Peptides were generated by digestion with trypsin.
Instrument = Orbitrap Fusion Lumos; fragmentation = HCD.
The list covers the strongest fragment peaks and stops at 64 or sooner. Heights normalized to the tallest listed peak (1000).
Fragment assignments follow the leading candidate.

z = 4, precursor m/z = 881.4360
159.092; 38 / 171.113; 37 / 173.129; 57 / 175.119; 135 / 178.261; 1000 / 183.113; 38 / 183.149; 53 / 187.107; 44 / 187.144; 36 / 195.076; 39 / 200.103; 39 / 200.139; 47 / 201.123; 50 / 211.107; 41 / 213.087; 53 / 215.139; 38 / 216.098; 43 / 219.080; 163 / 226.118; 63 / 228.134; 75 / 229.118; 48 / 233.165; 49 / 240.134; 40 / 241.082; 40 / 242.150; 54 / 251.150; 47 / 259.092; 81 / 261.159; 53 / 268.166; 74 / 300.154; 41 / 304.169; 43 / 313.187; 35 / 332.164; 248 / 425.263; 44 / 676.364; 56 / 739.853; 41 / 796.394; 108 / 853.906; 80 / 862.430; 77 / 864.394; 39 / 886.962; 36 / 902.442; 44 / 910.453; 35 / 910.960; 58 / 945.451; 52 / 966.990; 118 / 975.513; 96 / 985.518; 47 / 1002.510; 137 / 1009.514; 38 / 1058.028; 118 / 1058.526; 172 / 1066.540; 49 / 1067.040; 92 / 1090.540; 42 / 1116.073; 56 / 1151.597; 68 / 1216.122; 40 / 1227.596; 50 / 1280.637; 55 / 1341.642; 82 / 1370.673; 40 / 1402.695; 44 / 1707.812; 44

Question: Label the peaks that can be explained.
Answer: 171.113 int(AV) | 175.119 y1 | 187.107 int(SV) | 200.103 int(QA) | 200.139 int(VQ-CO) | 201.123 int(VE-CO) | 211.107 int(VE-H2O) | 219.080 b2 | 228.134 int(VQ) | 229.118 int(VE) | 241.082 int(EE-H2O) | 242.150 int(IQ) | 251.150 int(LH) | 259.092 int(EE) | 268.166 b3-CH4SO | 300.154 int(EAV) | 304.169 a3 | 313.187 int(QAL) | 332.164 b3 | 425.263 y3 | 676.364 y5 | 739.853 y12++ | 796.394 y13++ | 853.906 y14++ | 862.430 y7 | 864.394 b8 | 910.453 y15++ | 910.960 y15++ isotope | 945.451 b9-H2O | 966.990 y16++ | 975.513 y8 | 1002.510 y17++ | 1058.028 y18-NH3++ | 1058.526 y18-NH3++ isotope | 1066.540 y18++ | 1067.040 y18++ isotope | 1090.540 y9 | 1116.073 y19++ | 1151.597 y20++ | 1216.122 y21++ | 1227.596 y10 | 1280.637 y22++ | 1341.642 y11

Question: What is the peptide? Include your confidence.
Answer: M[Oxidation]ALIQM[Oxidation]GSVEEAVQALIDLHNHDLGENHHLR
Match probability: 99%